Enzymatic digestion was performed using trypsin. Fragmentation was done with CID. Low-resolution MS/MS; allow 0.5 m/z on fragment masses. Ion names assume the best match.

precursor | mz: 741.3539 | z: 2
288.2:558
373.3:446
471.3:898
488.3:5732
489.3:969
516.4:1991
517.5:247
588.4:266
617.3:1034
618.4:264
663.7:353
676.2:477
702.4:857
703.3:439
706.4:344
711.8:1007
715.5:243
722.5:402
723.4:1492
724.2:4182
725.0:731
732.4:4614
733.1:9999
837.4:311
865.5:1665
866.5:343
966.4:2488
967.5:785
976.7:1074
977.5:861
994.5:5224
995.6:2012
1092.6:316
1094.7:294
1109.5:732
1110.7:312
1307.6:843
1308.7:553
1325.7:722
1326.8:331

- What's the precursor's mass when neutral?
  From (m/z − 1.00728) × 2 we get 1480.693 Da.

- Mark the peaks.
  488.3	b4
994.5	y8
732.4	parent-H2O 2+
966.4	b8
995.6	y8 isotope
516.4	y4
865.5	y7
617.3	b5
489.3	b4 isotope
471.3	b4-NH3
702.4	y6
1307.6	b11
967.5	b8 isotope
1109.5	y9
1325.7	y11
373.3	b3
703.3	y6 isotope
866.5	y7 isotope
1326.8	y11 isotope
1092.6	y9-NH3
1110.7	y9 isotope
837.4	b7
1094.7	b9
618.4	b5 isotope
517.5	y4 isotope

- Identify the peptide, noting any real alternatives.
  RSEDEYGEKVNR
Assignment confidence: high

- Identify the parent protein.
  Cholecystokinin receptor (CGI_10019611, K1PWJ3), residues 383 to 394; it is shared, with other genes numbering 2.

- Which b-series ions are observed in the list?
  b3, b4, b5, b7, b8, b9 and b11.